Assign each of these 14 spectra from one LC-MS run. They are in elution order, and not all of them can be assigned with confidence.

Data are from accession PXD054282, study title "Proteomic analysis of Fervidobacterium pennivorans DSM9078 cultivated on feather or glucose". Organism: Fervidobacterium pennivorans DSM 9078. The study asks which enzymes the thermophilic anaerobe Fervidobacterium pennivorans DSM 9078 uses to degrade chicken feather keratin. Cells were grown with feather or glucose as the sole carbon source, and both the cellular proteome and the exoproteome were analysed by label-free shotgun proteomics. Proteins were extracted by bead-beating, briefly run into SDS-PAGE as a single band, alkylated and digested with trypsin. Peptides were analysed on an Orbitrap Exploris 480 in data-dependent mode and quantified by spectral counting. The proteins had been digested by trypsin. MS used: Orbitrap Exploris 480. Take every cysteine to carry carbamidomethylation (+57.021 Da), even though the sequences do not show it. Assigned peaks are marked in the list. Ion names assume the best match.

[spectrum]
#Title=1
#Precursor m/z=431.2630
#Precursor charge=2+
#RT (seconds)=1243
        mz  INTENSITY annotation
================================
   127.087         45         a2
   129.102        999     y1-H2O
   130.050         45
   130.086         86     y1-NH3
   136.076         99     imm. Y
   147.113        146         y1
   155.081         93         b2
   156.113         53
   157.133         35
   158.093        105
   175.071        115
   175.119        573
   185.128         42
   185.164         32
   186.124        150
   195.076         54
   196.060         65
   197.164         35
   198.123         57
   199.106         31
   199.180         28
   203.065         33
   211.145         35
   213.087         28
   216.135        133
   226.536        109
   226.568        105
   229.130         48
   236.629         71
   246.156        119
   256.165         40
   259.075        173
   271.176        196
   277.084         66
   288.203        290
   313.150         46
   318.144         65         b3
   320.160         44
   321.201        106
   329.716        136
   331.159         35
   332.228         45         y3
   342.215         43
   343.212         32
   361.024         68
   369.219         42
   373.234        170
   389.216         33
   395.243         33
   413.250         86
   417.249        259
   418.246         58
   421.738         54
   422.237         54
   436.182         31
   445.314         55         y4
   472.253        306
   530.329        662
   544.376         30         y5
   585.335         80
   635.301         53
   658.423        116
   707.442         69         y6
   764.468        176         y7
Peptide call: PGYVIGKK
Probability: 0.90
Close rivals: nothing close
Modifications: none
Monoisotopic mass: 860.5120 Da
Intensity explained: 26%
Bond coverage: 6 of 7
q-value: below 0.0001
Cleavage: one end was not made by the enzyme
Order not shown by the fragments: G6-K7

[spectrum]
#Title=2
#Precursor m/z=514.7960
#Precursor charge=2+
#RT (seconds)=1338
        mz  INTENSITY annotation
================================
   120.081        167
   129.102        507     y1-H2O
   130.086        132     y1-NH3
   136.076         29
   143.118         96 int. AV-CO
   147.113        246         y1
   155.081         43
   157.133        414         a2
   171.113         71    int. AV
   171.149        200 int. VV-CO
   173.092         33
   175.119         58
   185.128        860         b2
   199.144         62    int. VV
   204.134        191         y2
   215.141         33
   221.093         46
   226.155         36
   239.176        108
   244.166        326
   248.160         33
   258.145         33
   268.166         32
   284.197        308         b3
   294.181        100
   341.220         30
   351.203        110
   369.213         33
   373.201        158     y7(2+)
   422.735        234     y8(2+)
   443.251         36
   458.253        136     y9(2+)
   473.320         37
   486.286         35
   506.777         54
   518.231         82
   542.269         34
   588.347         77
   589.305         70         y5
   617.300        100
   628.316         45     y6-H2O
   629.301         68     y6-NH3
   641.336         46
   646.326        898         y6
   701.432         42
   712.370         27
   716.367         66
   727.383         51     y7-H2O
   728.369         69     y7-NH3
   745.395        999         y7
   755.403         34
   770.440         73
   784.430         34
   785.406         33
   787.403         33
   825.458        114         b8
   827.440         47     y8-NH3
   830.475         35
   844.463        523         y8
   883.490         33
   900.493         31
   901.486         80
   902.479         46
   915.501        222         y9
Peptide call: LAVVGNRDGK
Probability: 0.99
Close rivals: nothing close
Modifications: none
Monoisotopic mass: 1027.5774 Da
Intensity explained: 74%
Bond coverage: 7 of 9
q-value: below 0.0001
Cleavage: one end was not made by the enzyme
Order not shown by the fragments: N6-D8

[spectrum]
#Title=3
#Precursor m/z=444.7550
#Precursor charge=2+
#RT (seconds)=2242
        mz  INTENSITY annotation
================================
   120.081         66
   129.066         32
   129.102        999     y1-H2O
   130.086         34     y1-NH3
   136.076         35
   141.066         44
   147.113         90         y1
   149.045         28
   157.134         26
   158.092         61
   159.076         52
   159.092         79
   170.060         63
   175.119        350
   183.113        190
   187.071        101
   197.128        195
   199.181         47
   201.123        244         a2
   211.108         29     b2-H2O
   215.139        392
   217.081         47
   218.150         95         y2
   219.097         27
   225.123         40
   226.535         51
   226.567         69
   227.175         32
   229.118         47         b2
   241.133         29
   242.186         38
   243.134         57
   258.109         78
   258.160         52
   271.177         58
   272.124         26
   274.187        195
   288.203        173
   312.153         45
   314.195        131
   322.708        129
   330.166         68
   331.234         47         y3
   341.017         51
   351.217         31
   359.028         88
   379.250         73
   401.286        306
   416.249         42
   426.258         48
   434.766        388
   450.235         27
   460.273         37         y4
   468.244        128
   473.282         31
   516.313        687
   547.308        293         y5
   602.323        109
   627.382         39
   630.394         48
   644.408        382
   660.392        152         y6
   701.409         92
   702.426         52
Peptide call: EVISELAK
Probability: 0.90
Close rivals: nothing close
Modifications: none
Monoisotopic mass: 887.4964 Da
Intensity explained: 27%
Bond coverage: 6 of 7
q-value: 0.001
Cleavage: one end was not made by the enzyme
Order not shown by the fragments: E1-V2

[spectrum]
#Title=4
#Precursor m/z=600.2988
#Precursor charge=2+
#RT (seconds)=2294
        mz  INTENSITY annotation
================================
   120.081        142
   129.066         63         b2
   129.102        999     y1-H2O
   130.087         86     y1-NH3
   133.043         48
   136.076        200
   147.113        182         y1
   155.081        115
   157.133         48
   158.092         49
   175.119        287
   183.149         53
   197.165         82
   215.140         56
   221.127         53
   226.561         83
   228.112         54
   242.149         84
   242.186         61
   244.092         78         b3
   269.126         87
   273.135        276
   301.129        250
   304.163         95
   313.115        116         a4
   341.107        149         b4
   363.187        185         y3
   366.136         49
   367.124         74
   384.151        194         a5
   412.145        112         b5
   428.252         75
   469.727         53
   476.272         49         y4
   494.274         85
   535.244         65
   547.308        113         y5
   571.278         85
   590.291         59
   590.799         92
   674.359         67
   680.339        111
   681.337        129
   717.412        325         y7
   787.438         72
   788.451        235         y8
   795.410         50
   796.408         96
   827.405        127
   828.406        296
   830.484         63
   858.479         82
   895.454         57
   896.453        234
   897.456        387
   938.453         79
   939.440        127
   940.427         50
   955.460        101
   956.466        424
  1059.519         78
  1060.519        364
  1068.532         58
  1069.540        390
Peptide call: AGDD(-h2o)AAGLAISEK
Probability: 0.80
Close rivals: AGD(-h2o)DAAGLAISEK (0.10)
The doubt is over which residue is modified.

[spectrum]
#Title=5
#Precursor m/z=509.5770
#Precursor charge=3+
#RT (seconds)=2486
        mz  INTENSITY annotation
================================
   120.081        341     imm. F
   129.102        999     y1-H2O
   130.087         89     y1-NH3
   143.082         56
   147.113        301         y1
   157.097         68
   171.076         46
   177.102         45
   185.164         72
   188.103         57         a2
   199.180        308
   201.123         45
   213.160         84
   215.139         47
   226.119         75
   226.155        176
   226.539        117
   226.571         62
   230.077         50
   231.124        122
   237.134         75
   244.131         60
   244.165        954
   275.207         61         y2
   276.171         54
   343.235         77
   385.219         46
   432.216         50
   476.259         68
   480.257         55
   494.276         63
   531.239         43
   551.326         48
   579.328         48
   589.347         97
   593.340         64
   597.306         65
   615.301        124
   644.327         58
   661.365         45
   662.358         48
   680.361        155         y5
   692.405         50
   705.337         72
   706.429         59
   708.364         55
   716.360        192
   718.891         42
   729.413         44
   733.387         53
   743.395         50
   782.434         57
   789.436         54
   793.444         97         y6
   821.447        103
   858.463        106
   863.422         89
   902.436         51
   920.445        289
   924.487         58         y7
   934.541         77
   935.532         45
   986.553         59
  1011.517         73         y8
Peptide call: NTDNASMIEEFKK
Probability: 0.98
Close rivals: nothing close
Modifications: none
Monoisotopic mass: 1525.7083 Da
Intensity explained: 31%
Bond coverage: 6 of 12
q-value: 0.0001
Cleavage: one end was not made by the enzyme
Order not shown by the fragments: N1-A5, E9-F11

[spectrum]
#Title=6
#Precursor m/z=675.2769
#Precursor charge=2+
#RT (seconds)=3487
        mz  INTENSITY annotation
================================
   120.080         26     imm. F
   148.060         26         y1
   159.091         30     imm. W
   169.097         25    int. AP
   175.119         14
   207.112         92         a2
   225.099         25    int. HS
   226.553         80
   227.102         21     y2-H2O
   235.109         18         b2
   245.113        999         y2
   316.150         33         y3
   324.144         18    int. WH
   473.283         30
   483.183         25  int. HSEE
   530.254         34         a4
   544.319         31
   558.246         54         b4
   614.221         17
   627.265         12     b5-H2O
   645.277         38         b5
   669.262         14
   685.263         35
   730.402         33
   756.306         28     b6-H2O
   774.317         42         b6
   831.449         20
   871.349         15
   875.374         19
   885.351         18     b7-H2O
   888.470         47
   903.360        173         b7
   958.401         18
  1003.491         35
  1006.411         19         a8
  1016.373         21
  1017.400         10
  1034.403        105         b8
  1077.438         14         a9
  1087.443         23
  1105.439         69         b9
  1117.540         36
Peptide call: SFWHSEEMAPE
Probability: 0.99
Close rivals: nothing close
Modifications: none
Monoisotopic mass: 1348.5394 Da
Intensity explained: 80%
Bond coverage: 8 of 10
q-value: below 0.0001
Cleavage: one end was not made by the enzyme
Order not shown by the fragments: S1-F2, W3-H4

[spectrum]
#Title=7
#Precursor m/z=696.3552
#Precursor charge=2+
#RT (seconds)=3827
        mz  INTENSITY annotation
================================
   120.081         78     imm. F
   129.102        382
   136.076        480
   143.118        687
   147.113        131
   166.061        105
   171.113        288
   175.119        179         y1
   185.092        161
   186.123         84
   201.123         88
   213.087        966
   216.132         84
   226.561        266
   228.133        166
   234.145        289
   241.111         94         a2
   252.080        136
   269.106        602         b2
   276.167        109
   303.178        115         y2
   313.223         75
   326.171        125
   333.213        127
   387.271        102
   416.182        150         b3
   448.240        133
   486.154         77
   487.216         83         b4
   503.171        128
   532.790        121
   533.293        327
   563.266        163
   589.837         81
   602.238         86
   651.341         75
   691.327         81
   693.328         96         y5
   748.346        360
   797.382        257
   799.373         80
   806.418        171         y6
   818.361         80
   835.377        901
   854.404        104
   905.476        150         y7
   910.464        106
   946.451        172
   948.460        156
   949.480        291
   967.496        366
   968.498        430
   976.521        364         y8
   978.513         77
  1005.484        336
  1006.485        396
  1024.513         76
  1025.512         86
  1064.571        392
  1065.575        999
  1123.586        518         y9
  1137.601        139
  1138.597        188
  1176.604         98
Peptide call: MHFAVINFEQR
Probability: 0.90
Close rivals: nothing close
Modifications: none
Monoisotopic mass: 1390.6816 Da
Intensity explained: 18%
Bond coverage: 7 of 10
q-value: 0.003
Order not shown by the fragments: M1-H2, N7-E9

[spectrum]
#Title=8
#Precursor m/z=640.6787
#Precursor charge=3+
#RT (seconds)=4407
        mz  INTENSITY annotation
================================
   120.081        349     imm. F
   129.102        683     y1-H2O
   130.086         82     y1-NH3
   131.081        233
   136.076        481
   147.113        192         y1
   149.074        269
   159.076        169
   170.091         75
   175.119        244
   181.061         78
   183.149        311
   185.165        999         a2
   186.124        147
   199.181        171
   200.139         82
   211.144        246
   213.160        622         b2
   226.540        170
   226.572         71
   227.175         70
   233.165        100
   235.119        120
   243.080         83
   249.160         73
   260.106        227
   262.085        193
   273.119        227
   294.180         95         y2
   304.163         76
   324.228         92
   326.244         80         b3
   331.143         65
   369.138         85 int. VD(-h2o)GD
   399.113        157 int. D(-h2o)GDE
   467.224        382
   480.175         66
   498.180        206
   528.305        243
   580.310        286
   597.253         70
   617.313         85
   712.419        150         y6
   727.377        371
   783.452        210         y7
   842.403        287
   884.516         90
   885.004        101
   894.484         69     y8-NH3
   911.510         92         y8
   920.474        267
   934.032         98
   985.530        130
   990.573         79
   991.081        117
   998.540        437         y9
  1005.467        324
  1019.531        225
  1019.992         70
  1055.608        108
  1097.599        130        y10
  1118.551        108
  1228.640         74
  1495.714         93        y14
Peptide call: VLIVD(-h2o)GDEVSQAAPHLFK
Probability: 0.25
Close rivals: VLIVD(-h2o)GDEVSQAAPHIFK (0.25); VLIVDGD(-h2o)EVSQAAPHLFK (0.25); VLIVDGDE(-h2o)VSQAAPHLFK (0.20)

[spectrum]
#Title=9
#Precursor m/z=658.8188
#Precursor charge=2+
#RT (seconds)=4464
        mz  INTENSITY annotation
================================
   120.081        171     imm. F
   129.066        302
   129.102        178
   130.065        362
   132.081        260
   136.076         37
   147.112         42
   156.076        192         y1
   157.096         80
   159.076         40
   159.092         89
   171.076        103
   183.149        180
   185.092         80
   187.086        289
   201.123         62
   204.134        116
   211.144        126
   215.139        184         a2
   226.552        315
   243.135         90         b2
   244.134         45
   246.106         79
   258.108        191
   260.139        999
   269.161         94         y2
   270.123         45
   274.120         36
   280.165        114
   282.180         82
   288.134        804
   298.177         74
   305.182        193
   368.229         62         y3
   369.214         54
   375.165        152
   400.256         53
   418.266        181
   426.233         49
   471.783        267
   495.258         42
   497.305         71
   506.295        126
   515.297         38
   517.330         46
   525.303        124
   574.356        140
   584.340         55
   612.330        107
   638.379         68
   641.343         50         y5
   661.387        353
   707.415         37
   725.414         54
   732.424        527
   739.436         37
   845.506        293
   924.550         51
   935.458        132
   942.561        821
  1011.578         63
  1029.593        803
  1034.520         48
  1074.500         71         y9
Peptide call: LEGNDFCIVLH
Probability: 0.65
Close rivals: nothing close

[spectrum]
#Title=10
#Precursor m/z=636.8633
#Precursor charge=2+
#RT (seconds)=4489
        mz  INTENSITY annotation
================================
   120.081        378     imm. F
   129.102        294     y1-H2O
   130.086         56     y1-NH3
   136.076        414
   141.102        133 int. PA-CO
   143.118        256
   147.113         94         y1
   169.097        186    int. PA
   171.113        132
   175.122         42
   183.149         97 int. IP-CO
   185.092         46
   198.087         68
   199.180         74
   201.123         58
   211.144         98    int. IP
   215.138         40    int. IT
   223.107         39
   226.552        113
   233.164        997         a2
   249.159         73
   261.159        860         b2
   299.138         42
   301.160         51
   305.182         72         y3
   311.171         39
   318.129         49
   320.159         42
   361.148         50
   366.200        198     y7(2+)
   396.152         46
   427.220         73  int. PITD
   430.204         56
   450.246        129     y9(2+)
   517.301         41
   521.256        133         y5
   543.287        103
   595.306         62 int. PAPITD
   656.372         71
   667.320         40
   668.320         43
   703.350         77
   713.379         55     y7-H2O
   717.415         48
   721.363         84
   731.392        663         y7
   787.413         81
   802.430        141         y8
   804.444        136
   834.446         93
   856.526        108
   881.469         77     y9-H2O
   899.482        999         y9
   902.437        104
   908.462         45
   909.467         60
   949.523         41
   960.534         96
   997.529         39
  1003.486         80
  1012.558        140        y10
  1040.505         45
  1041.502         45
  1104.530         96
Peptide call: FIIPAPITDGTK
Probability: 0.99
Close rivals: nothing close
Modifications: none
Monoisotopic mass: 1271.7125 Da
Intensity explained: 65%
Bond coverage: 7 of 11
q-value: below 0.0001
Cleavage: one end was not made by the enzyme
Order not shown by the fragments: F1-I2, P6-I7, T8-D9, G10-T11

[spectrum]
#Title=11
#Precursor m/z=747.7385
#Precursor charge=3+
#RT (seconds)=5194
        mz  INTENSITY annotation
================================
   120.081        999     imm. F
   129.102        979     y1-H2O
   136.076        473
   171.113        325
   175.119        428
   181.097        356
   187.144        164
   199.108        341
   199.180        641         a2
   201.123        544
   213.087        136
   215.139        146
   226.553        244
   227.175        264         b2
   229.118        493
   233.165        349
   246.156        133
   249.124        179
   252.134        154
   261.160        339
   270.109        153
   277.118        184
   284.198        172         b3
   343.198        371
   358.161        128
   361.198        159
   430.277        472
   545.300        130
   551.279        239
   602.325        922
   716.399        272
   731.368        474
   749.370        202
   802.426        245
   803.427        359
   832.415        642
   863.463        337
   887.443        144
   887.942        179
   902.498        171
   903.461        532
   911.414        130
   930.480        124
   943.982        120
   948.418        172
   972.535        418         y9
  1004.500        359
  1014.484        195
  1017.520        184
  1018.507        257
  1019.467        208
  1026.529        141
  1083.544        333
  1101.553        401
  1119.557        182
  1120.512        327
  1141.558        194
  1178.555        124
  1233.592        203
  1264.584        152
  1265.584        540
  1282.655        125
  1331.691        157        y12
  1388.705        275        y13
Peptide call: LIGVVEEIGPDFPTDLKVGDK
Probability: 0.85
Close rivals: nothing close
Modifications: none
Monoisotopic mass: 2240.1940 Da
Intensity explained: 20%
Bond coverage: 5 of 20
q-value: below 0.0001
Cleavage: one end was not made by the enzyme
Order not shown by the fragments: V4-I8, P10-F12, P13-K21

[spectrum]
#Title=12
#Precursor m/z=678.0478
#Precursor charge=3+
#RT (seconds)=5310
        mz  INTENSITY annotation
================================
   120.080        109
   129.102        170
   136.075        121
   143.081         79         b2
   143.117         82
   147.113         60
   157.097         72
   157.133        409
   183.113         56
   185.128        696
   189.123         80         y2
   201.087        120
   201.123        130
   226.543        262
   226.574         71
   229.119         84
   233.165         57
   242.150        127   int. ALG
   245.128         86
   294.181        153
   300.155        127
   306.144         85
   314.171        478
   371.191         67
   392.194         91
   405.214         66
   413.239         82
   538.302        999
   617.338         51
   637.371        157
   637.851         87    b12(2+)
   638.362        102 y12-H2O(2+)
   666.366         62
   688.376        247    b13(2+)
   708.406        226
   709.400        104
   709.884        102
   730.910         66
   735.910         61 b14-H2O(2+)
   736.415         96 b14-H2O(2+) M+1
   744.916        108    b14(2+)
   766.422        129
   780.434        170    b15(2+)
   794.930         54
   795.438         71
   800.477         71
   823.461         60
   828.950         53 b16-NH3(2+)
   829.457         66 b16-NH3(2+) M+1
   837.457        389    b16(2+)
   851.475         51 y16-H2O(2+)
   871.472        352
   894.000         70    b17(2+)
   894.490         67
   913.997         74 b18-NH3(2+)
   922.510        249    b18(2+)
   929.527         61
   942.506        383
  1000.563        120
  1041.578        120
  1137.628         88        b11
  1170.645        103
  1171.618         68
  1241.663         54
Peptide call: AALGAIQNRLEHTIANLGVA
Probability: 0.90
Close rivals: nothing close
Modifications: none
Monoisotopic mass: 2031.1225 Da
Intensity explained: 23%
Bond coverage: 9 of 19
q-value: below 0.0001
Cleavage: one end was not made by the enzyme
Order not shown by the fragments: L3-E11, V19-A20

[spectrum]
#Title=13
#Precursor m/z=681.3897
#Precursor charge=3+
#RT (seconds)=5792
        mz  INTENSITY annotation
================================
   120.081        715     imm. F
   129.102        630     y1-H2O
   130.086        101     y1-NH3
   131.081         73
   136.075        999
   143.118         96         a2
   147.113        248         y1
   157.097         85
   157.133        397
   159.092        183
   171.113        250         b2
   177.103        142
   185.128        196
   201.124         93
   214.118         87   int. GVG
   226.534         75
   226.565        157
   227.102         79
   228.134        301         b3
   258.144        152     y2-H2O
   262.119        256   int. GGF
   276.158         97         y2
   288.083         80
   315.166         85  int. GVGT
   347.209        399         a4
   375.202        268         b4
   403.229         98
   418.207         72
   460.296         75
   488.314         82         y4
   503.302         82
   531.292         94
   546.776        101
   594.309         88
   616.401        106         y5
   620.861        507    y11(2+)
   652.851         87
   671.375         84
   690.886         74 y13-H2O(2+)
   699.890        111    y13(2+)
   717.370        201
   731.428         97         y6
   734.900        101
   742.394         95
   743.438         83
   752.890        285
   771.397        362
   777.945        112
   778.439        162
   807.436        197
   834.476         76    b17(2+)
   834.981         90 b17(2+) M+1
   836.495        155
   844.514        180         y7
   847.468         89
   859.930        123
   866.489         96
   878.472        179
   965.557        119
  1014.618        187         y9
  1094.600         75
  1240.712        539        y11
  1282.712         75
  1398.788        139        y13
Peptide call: IGGFLGVGTPEGIIDKIVEK
Probability: 0.99
Close rivals: nothing close
Modifications: none
Monoisotopic mass: 2041.1459 Da
Intensity explained: 50%
Bond coverage: 13 of 19
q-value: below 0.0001
Cleavage: one end was not made by the enzyme
Order not shown by the fragments: I1-G2, L5-V7, G8-T9, P10-E11, G12-I13

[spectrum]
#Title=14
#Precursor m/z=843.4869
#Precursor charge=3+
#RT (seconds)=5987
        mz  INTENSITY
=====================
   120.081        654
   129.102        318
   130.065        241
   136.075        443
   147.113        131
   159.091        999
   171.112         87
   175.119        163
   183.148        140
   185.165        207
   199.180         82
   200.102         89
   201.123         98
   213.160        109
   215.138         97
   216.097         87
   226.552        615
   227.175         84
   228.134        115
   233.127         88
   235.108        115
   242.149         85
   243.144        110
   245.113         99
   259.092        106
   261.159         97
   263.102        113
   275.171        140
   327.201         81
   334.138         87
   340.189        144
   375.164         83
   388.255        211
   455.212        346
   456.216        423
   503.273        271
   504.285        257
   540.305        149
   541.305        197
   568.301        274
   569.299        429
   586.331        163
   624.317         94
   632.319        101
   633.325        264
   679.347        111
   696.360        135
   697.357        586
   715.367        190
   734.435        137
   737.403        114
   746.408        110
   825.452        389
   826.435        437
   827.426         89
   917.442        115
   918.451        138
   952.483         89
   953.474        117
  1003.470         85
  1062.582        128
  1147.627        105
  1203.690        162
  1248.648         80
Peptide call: unidentified